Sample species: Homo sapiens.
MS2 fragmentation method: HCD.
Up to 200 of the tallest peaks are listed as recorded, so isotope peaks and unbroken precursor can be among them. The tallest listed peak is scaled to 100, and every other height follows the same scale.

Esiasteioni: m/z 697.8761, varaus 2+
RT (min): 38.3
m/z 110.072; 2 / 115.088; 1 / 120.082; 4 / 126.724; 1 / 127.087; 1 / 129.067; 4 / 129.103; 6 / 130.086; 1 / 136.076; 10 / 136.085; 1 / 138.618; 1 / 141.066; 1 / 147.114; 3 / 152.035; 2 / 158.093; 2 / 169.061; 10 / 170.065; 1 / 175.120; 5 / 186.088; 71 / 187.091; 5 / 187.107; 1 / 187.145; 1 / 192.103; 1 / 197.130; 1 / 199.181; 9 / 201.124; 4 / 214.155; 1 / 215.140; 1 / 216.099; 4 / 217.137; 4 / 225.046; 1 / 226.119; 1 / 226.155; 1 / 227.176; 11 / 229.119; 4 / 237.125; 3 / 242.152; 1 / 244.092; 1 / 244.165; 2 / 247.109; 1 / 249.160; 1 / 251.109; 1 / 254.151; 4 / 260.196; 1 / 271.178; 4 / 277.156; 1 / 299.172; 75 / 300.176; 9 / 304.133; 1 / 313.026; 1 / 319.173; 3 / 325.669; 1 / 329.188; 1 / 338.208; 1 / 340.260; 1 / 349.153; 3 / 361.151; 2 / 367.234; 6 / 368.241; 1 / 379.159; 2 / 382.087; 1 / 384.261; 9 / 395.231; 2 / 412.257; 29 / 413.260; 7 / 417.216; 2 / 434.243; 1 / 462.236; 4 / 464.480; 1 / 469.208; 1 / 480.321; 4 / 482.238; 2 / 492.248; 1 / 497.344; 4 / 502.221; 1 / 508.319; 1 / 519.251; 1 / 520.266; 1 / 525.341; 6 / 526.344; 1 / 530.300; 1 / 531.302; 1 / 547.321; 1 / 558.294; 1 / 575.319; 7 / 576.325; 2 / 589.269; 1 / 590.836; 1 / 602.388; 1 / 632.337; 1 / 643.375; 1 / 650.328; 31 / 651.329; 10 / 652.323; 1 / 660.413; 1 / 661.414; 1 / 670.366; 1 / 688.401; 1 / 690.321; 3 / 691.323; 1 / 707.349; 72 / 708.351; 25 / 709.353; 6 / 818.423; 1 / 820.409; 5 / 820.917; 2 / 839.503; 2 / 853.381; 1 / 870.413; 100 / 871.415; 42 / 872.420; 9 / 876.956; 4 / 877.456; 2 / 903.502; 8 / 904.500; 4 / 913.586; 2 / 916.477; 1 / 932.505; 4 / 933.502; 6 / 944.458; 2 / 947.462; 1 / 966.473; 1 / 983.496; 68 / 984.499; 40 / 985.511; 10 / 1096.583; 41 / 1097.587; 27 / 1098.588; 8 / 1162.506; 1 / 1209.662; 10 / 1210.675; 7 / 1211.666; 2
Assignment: GQIIIYGPAYSGR (99%)
Formula: C64H99N17O18; Monoisotopic mass: 1393.7354 Da; Mass error: +1.6 ppm; Share of listed intensity explained: 83%; Backbone bonds with an ion: 9 of 12; Stretches of unproven order: G1-Q2, P8-A9, S11-G12
Peak identities: 136.076 [immonium Y], 158.093 [a2+], 169.061 [b2-NH3+], 170.065 [b2-NH3+ isotope], 175.120 [y1+], 186.088 [b2+], 187.091 [b2+ isotope], 199.181 [int. II-CO], 214.155 [int. QI-CO], 226.119 [int. GPA], 227.176 [int. II], 242.152 [int. QI], 249.160 [int. IY-CO], 271.178 [a3+], 277.156 [int. IY], 299.172 [b3+], 300.176 [b3+ isotope], 319.173 [y3+], 325.669 [y6++], 340.260 [int. III], 379.159 [int. AYSG], 384.261 [a4+], 395.231 [b4-NH3+], 412.257 [b4+], 413.260 [b4+ isotope], 482.238 [y4+], 492.248 [y9++], 497.344 [a5+], 508.319 [b5-NH3+], 525.341 [b5+], 526.344 [b5+ isotope], 650.328 [y6+], 651.329 [y6+ isotope], 660.413 [a6+], 688.401 [b6+], 690.321 [y7-NH3+], 691.323 [y7-NH3+ isotope], 707.349 [y7+], 708.351 [y7+ isotope], 709.353 [y7+ 2nd isotope], 853.381 [y8-NH3+], 870.413 [y8+], 871.415 [y8+ isotope], 872.420 [y8+ 2nd isotope], 966.473 [y9-NH3+], 983.496 [y9+], 984.499 [y9+ isotope], 985.511 [y9+ 2nd isotope], 1096.583 [y10+], 1097.587 [y10+ isotope], 1098.588 [y10+ 2nd isotope], 1209.662 [y11+], 1210.675 [y11+ isotope]